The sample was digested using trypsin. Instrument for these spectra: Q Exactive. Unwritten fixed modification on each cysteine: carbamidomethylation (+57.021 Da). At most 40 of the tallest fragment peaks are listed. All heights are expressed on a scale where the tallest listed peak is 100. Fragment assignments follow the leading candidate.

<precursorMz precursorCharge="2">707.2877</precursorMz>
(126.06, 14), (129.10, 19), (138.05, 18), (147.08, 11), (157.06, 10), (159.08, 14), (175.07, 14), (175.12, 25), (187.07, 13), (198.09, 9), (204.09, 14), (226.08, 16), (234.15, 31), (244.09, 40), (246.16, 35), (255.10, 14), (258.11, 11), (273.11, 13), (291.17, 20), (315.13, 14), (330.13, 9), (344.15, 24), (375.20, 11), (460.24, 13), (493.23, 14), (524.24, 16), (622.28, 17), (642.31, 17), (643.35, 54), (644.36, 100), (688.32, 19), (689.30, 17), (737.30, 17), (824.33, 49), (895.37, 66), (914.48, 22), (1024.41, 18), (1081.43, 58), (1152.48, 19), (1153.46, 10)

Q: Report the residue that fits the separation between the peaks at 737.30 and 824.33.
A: The residue matching the gap of 87.03 is serine (S), residue mass 87.03.

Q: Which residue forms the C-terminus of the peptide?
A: K, lysine.

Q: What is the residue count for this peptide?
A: Length: 15 residues.

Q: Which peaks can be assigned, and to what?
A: 234.15 = y2, 291.17 = y3, 493.23 = y5, 622.28 = y6, 737.30 = y7, 824.33 = y8, 895.37 = y9, 1024.41 = y10, 1081.43 = y11, 1152.48 = y12, 175.07 = b2, 129.10 = y1-H2O, 157.06 = b2-H2O, 244.09 = b3-H2O, 315.13 = b4-H2O, 147.08 = a2, 159.08 = int(SA), 187.07 = int(GE), 258.11 = int(AGE)

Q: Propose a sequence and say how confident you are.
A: SSSAGEASDESDGSK (0.99)

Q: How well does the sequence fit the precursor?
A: From the calculated m/z, 707.2842, an error of +4.9 ppm follows.

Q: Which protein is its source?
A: Bifunctional dihydrofolate reductase-thymidylate synthase 2 (THY-2, Q05763), residues 245 to 259 (not unique: other genes encoding it, 3).

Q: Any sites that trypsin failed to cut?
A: No, none.

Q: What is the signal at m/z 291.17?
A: m/z 291.17 is assigned as y3, that is, the last 3 residues (GSK), charge 1+.